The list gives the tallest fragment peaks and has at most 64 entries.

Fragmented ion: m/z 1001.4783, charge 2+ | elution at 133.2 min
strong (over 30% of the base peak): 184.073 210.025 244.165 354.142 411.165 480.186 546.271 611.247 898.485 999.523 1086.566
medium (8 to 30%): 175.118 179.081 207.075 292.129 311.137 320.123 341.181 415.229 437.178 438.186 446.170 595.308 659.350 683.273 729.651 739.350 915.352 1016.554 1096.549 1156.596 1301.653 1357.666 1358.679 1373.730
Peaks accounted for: a1 at 179.081, b1 at 207.075, y2 at 244.165, internal-FGS at 292.129, internal-FGD at 320.123, y3-NH3 at 341.181, b2 at 354.142, b3 at 411.165, y4 at 415.229, b4-H2O at 480.186, y5 at 546.271, y6 at 659.350, y9 at 898.485, y10 at 999.523, y11 at 1086.566, y14 at 1357.666
Candidate sequences: {"[+43.0058]-YFGSFGDVSTPAAIMGNPK": "very likely, 90%"}
Mods: carbamylation on the N-terminus; Formula: C90H132N22O28S; Calculated monoisotopic mass: 2000.9302 Da; Error: +5.9 ppm; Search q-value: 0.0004; Order not fixed by the main ion series: S4-F5, G6-V8, P11-A13, G16-N17, P18-K19

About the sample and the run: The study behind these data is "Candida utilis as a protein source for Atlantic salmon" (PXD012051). Taxonomy: Salmo salar. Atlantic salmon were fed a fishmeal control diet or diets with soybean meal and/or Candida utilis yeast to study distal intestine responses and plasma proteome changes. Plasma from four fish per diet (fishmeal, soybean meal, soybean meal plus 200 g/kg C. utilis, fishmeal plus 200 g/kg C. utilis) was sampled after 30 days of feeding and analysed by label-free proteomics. Proteins were digested with trypsin. Acquisition instrument: Q Exactive.